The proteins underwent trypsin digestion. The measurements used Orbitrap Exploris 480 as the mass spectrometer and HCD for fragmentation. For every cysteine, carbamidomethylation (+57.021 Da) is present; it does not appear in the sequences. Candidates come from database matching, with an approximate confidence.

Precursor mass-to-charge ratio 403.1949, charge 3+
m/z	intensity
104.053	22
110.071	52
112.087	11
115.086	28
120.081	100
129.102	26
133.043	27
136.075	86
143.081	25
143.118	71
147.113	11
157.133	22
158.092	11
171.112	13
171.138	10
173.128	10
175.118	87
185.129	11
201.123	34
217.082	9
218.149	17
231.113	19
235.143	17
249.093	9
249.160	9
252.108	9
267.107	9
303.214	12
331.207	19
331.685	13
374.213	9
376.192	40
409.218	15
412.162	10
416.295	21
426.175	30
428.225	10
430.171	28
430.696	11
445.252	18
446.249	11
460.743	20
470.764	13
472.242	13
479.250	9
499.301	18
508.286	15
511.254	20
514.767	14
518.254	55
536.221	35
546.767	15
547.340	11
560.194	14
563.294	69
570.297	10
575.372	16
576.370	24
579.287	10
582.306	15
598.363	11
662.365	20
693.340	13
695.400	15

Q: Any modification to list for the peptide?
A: No, none to report.

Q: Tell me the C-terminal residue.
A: R = arginine.

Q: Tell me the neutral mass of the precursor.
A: 1206.563 Da. Working: subtract the proton mass 1.00728 from the m/z, then multiply by 3.

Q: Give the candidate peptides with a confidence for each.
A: {"HFCDTMLKR": 0.99}

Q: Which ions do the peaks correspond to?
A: 120.081 -> imm(F) | 175.118 -> y1 | 110.071 -> imm(H) | 133.043 -> imm(C(cam)) | 104.053 -> imm(M) | 416.295 -> y3 | 560.194 -> b4 | 303.214 -> y2 | 547.340 -> y4 | 158.092 -> y1-NH3 | 112.087 -> imm(R-NH3)

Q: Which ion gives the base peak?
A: m/z 120.081 represents imm(F), namely the immonium ion of phenylalanine.

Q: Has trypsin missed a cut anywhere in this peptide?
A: Yes, 1; the enzyme did not cut after K8.